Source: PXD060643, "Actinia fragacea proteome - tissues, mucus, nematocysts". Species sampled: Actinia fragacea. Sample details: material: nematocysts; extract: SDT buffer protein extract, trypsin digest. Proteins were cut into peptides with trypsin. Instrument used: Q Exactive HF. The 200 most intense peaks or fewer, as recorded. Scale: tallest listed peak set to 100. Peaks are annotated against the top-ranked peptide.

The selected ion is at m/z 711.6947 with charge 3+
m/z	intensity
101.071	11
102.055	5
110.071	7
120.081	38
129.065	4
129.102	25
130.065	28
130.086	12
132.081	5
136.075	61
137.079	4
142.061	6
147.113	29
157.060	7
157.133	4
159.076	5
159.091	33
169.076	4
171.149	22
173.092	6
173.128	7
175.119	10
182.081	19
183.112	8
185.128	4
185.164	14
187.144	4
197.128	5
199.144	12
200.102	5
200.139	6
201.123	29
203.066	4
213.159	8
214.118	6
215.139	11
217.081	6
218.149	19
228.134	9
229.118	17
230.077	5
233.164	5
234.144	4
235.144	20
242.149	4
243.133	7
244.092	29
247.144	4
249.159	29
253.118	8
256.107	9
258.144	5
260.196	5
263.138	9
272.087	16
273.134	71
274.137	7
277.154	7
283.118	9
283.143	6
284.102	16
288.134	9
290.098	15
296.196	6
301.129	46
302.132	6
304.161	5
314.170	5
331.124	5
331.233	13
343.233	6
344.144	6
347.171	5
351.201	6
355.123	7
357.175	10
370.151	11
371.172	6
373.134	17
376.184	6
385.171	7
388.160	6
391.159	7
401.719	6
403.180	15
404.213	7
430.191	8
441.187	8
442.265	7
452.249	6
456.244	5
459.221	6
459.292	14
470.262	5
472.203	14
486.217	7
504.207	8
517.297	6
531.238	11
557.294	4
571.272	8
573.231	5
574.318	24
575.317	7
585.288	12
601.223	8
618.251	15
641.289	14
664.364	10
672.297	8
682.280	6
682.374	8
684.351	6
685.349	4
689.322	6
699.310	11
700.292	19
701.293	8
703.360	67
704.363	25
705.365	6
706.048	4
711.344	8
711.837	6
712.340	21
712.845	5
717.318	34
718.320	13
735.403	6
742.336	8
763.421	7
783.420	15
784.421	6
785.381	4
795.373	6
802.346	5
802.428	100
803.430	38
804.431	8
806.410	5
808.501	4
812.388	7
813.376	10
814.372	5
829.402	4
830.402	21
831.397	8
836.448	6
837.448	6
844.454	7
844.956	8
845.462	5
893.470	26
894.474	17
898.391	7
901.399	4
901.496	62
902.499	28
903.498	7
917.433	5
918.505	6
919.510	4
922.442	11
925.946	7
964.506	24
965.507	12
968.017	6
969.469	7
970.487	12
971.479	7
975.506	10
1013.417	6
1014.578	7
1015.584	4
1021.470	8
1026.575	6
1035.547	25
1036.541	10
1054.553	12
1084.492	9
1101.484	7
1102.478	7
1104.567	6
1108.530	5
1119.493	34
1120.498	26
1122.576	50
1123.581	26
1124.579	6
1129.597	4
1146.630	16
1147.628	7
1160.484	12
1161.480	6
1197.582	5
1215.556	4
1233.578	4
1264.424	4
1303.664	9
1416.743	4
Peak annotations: y1 +K (147.113), y2 +A (218.149), y3 +I (331.233), y4 +Q (459.292), y5 +D (574.318), y6 +E (703.360), y7 +V (802.428), y7^2 (401.719), y8 +V (901.496), y9 +I (1014.578), y10 +D (1129.597), y12 +SS (1303.664), y13 +L (1416.743), b2 +WT (288.134), b4 +TD (504.207), b5 +N (618.251), b6 +V (717.318), b7 +L (830.402), b8 +S (917.433), b10 +SD (1119.493), y1-H2O (129.102), y1-NH3 (130.086), y2-H2O (200.139), y2-NH3 (201.123), y4-NH3 (442.265), y5-NH3 (557.294), b3-H2O (371.172), b5-NH3 (601.223), b6-H2O (699.310), b6-NH3 (700.292), b7-H2O (812.388), b7-NH3 (813.376), b10-H2O (1101.484), b11-NH3 (1215.556), a6 (689.322), int(SSD-H2O) (272.087), int(SSD) (290.098), int(TDN) (331.124), int(VED) (344.144), int(EDQ-H2O) (355.123), int(DQI) (357.175), int(EDQ) (373.134), int(LSSD) (403.180), int(TDNV) (430.191), int(VEDQ) (472.203), int(EDQI) (486.217), Imm-Q (101.071), Imm-E (102.055), Imm-W (159.091), y5+i (575.317), b6-NH3+i (701.293), y6+i (704.363), y6+2i (705.365), b6+i (718.320), y7+i (803.430), y7+2i (804.431), b7-NH3+i (814.372), y8+i (902.499), y8+2i (903.498), y9+i (1015.584), b10-H2O+i (1102.478), b10+i (1120.498)
Leading candidate: WTTDNVLSSDIVVEDQIAK, probability 0.99
PTMs: none
Monoisotopic mass: 2132.0637 Da
Error: -0.7 ppm
Measured neutral mass: 2132.062 Da
Residues whose order the peaks leave open: W1-T2, T3-D4
Likely co-fragmented peptide: NWSAAGTAFLDAAK, 2+, precursor 711.86. Ions: b2 (301.129), b3 (388.160), y4 (404.213), y5 (517.297), y6 (664.364), y7 (735.403), y8 (836.448), y9 (893.470), y10 (964.506), y11 (1035.547), y12 (1122.576)